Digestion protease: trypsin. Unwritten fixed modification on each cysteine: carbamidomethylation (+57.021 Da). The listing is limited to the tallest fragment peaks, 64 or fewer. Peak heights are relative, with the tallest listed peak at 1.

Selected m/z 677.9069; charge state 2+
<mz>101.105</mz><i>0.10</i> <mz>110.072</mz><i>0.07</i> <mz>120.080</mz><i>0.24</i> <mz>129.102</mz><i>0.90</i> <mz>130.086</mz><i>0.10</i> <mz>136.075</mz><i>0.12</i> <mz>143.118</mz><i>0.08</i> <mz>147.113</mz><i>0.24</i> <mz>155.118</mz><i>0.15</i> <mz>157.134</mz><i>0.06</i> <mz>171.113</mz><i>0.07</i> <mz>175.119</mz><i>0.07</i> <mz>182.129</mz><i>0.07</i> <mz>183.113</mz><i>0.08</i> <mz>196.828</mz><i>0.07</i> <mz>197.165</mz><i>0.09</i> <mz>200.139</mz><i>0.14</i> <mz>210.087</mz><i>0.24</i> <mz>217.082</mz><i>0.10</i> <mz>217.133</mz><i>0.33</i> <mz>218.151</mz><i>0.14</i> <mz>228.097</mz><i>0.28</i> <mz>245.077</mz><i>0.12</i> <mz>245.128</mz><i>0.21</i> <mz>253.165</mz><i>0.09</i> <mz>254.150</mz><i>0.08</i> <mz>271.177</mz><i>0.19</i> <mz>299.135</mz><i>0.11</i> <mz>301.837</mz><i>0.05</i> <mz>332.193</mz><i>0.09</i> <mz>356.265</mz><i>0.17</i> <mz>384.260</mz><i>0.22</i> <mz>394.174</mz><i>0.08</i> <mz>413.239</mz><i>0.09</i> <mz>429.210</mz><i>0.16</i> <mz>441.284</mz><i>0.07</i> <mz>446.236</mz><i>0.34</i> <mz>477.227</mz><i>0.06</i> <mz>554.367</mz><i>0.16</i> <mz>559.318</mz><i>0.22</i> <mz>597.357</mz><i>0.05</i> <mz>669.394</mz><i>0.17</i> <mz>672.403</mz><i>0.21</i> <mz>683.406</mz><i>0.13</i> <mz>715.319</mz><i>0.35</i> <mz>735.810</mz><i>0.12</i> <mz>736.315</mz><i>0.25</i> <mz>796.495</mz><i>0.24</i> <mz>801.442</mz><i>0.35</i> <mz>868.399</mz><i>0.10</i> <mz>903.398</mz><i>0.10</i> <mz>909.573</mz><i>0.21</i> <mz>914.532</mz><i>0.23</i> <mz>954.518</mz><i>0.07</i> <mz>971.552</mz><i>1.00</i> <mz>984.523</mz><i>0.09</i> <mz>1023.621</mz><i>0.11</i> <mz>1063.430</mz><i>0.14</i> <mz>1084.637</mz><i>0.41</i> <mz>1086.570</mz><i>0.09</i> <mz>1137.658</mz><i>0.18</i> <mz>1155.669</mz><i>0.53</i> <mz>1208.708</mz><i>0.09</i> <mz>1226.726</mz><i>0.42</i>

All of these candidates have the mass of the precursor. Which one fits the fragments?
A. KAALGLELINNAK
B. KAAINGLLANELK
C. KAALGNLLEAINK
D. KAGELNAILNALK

Choice A (KAALGLELINNAK).

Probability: 99%
Assigned peaks: y1 = 147.113, y2 = 218.151, y3 = 332.193, y4 = 446.236, y5 = 559.318, y6 = 672.403, y7 = 801.442, y8 = 914.532, y9 = 971.552, y10 = 1084.637, y11 = 1155.669, y12 = 1226.726, b2 = 200.139, b3 = 271.177, b4 = 384.260, b5 = 441.284, b6 = 554.367, b7 = 683.406, b8 = 796.495, b9 = 909.573, b10 = 1023.621, b11 = 1137.658, b12 = 1208.708, y1-H2O = 129.102, y1-NH3 = 130.086, y4-NH3 = 429.210, y9-NH3 = 954.518, b2-H2O = 182.129, b2-NH3 = 183.113, b3-H2O = 253.165, b3-NH3 = 254.150, a1 = 101.105, a4 = 356.265, precursor-NH3^2 = 669.394, int LG-CO = 143.118, int LG = 171.113, int LGLE = 413.239